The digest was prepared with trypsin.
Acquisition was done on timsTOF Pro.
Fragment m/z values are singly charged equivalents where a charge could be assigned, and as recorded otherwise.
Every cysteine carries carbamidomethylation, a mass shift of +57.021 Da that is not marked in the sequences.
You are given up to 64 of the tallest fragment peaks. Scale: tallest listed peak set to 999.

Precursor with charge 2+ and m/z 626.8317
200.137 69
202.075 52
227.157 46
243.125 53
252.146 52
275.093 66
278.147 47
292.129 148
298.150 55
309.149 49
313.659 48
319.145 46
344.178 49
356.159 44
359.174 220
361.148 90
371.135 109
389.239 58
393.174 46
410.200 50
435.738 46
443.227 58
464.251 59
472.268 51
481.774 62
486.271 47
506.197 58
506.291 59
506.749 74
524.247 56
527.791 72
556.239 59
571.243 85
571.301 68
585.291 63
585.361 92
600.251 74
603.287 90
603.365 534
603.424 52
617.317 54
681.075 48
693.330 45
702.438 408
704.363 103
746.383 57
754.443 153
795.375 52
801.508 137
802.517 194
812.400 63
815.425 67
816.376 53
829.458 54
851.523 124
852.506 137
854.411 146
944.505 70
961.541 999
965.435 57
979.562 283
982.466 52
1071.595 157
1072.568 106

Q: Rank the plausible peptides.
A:
- YQCVVLTEIK, probability 0.99

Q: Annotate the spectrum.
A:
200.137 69 ?
202.075 52 ?
227.157 46 ?
243.125 53 ?
252.146 52 ?
275.093 66 ?
278.147 47 ?
292.129 148 b2
298.150 55 ?
309.149 49 ?
313.659 48 ?
319.145 46 ?
344.178 49 ?
356.159 44 ?
359.174 220 int(CVV)
361.148 90 ?
371.135 109 ?
389.239 58 y3
393.174 46 ?
410.200 50 ?
435.738 46 ?
443.227 58 ?
464.251 59 ?
472.268 51 ?
481.774 62 ?
486.271 47 ?
506.197 58 ?
506.291 59 ?
506.749 74 ?
524.247 56 ?
527.791 72 ?
556.239 59 ?
571.243 85 ?
571.301 68 ?
585.291 63 ?
585.361 92 y5-18
600.251 74 ?
603.287 90 ?
603.365 534 y5
603.424 52 ?
617.317 54 ?
681.075 48 ?
693.330 45 ?
702.438 408 y6
704.363 103 ?
746.383 57 ?
754.443 153 ?
795.375 52 ?
801.508 137 y7
802.517 194 ?
812.400 63 ?
815.425 67 ?
816.376 53 ?
829.458 54 ?
851.523 124 ?
852.506 137 ?
854.411 146 ?
944.505 70 y8-17
961.541 999 y8
965.435 57 ?
979.562 283 ?
982.466 52 ?
1071.595 157 y9-18
1072.568 106 y9-17